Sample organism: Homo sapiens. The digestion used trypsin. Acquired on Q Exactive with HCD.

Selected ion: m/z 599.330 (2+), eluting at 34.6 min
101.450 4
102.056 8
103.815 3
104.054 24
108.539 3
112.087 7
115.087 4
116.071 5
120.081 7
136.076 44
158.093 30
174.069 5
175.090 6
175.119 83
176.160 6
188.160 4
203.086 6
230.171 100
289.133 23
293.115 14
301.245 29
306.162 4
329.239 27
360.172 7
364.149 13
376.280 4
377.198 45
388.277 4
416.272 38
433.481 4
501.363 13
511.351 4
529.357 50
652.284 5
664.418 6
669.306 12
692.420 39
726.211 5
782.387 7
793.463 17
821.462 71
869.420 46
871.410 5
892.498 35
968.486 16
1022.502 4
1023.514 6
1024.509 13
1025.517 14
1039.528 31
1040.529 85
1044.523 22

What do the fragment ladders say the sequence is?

Charge 2+ and m/z 599.330 put the neutral mass of the precursor at 1196.645 Da.

y-ion ladder, read starting at the C-terminus, from H2O plus a proton (19.018):
y1 175.119: +156.101 = R
y2 306.162: +131.043 = M
y3 377.198: +71.036 = A
y5 669.306: +292.108 = a gap, perhaps E + Y
y6 782.387: +113.081 = L/I
y7 869.420: +87.033 = S
From: last y ion; to: whole peptide (MH+); difference: 328.23 = V with the terminal +229.16

b series, reading in from the N-terminus, initial value a proton (1.007):
b1 329.239: +328.232 = V with the terminal +229.16
b2 416.272: +87.033 = S
b3 529.357: +113.085 = L/I
b4 692.420: +163.063 = Y
b5 821.462: +129.042 = E
b6 892.498: +71.036 = A
The gap from the last b ion to the whole peptide (MH+, less water) is 287.14, which corresponds to a gap, perhaps M + R, or T + W

The peptide in the match is (tmt)-VSIYEAMR, at 1196.643 Da by calculation. Caveat: nothing in these steps tells L from I.

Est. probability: 99%
Ion assignments: 102.056: immonium E, 104.054: immonium M, 112.087: immonium R-NH3, 136.076: immonium Y, 158.093: y1-NH3+, 175.090: int AM-CO, 175.119: y1+, 203.086: int AM, 230.171: intact tag, 289.133: y2-NH3+, 293.115: int YE, 301.245: a1+, 306.162: y2+, 329.239: b1+, 360.172: y3-NH3+, 364.149: int YEA, 377.198: y3+, 388.277: a2+, 416.272: b2+, 501.363: a3+, 511.351: b3-H2O+, 529.357: b3+, 652.284: y5-NH3+, 669.306: y5+, 692.420: b4+, 782.387: y6+, 793.463: a5+, 821.462: b5+, 869.420: y7+, 892.498: b6+